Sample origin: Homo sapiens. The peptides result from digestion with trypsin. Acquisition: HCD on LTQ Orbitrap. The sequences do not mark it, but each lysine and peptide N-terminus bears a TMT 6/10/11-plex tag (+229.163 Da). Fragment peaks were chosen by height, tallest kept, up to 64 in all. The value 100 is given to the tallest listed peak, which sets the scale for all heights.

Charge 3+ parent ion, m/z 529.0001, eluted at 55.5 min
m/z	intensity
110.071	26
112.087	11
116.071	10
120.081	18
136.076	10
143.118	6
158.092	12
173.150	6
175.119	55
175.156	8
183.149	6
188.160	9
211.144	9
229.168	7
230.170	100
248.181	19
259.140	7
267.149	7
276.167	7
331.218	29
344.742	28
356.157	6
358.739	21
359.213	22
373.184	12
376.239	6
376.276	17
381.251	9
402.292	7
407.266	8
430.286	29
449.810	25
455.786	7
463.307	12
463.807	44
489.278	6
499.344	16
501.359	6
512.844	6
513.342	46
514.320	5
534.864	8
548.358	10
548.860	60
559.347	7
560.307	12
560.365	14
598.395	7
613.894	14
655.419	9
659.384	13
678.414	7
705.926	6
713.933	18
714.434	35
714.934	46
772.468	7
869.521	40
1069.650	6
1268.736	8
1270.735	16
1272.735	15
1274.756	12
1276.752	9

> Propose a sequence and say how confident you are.
EKPLVAVNTR
Confidence in the match: 99%

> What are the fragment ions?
[(112.09, "imm(R-17)"), (158.09, "y1-17"), (175.12, "y1"), (183.15, "PL-28 internal"), (211.14, "PL internal"), (230.17, "intact tag"), (259.14, "y2-17"), (276.17, "y2"), (331.22, "a1"), (358.74, "b2^2"), (359.21, "b1"), (373.18, "y3-17"), (381.25, "PLVA internal"), (407.27, "b3^2"), (463.81, "b4^2"), (489.28, "y4"), (513.34, "b5^2"), (548.86, "b6^2"), (598.40, "b7^2"), (613.89, "y9^2"), (655.42, "b8^2"), (659.38, "y6"), (772.47, "y7"), (869.52, "y8")]

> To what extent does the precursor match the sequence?
By calculation the m/z is 528.9994, which means an error of +1.3 ppm.

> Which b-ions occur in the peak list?
b1, b2, b3, b4, b5, b6, b7 and b8.

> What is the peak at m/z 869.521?
At m/z 869.521 the ion is y8, which denotes the last 8 residues (PLVAVNTR), charge 1+.

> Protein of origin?
E3 ubiquitin-protein ligase RNF169 (RNF169, Q8NCN4), residues 474 to 483.